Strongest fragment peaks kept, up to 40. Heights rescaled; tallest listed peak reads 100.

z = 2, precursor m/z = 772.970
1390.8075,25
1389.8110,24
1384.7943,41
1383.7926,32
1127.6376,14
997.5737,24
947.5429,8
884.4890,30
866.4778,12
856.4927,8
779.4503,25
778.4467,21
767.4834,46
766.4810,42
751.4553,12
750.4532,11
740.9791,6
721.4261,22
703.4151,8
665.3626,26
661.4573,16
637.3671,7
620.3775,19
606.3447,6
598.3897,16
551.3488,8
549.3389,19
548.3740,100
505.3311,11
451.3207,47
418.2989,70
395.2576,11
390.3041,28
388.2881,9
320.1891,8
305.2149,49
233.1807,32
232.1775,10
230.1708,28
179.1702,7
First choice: [TMTpro]-LMATYLPK[TMTpro] 0.99
PTMs: a TMTpro tag on the N-terminus and a TMTpro tag on K8 | Elemental formula: C60[13C]14H123N11[15N]4O17S | Calculated monoisotopic mass: 1543.9293 Da | Bond coverage: 7 of 7 | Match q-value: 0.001 | Precursor neutral mass: 1543.925 Da | Residues whose order the peaks leave open: none
Peak annotations: tag ion = 305.21 | a1 = 390.30 | b1 = 418.30 | y1 = 451.32 | y2 = 548.37 | b2 = 549.34 | b3 = 620.38 | y3 = 661.46 | b4-H2O = 703.42 | b4 = 721.43 | a5 = 856.49 | b5-H2O = 866.48 | b5 = 884.49 | b6 = 997.57 | y7 = 1127.64

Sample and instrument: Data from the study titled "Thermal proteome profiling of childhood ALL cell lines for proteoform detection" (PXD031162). The sample was obtained from Homo sapiens. Experimental condition: material: cells; health: childhood B cell precursor acute lymphoblastic leukemia; extract: soluble protein after heat treatment; fraction: 56. Proteins were subjected to digestion with trypsin. Which instrument and fragmentation? Q Exactive HF and HCD.